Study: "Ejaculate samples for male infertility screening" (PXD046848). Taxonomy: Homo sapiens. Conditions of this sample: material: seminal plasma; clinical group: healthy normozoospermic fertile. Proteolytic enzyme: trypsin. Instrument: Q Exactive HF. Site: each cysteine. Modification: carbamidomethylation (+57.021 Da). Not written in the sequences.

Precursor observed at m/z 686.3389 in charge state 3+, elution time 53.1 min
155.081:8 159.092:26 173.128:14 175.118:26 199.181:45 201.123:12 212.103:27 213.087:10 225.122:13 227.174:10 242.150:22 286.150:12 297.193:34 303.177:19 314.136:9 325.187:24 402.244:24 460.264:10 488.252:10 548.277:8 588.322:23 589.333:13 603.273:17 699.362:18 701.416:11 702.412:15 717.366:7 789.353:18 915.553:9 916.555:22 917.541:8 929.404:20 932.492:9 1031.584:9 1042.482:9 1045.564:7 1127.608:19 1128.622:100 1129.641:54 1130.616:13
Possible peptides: no confident match